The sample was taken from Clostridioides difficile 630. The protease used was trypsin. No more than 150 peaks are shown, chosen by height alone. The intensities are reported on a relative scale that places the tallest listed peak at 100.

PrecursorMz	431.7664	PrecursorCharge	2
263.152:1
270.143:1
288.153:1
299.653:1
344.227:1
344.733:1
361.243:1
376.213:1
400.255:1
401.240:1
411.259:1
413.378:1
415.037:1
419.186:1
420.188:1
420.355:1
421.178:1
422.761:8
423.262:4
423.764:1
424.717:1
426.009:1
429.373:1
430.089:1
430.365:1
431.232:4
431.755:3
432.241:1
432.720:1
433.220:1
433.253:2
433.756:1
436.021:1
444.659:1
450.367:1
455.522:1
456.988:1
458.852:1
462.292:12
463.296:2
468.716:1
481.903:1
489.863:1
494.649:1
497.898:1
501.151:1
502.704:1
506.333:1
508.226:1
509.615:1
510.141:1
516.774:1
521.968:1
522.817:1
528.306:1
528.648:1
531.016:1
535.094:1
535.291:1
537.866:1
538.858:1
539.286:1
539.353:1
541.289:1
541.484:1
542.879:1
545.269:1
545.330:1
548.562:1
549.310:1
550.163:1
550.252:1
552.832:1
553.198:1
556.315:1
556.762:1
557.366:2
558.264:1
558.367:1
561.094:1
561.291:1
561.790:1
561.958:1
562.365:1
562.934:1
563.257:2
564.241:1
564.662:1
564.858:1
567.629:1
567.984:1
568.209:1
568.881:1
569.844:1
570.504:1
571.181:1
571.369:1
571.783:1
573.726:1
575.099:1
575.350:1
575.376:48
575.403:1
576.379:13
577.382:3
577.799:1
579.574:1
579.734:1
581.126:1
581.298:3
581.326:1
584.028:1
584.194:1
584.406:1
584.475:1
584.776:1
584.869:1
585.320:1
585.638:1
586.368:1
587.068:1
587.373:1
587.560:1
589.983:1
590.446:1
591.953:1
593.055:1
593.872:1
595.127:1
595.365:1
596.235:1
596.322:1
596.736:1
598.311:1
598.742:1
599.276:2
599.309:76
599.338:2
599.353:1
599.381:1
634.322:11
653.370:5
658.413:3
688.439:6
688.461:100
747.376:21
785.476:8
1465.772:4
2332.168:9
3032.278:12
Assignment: SSIITTLK, probability 90%
PTMs: none
Formula: C38H71N9O13
Theoretical neutral mass: 861.5171 Da
Mass error: +1.3 ppm
Explained intensity: 45%
Backbone bonds with an ion: 4 of 7
From protein: Stage IV sporulation protein A (spoIVA, Q182W3)
Position in protein: 259-266
Observed mass: 861.518 Da
Residues the ladder does not order: T6-K8
Fragment ions:
270.143	b3-H2O
288.153	b3
344.733	y6++
361.243	y3
401.240	b4
422.761	precursor-H2O++
423.262	precursor-H2O++ 13C
423.764	precursor-H2O++ 13C2
462.292	y4
463.296	y4 13C
557.366	y5-H2O
558.367	y5-H2O 13C
575.376	y5
576.379	y5 13C
577.382	y5 13C2
585.320	b6-H2O
688.461	y6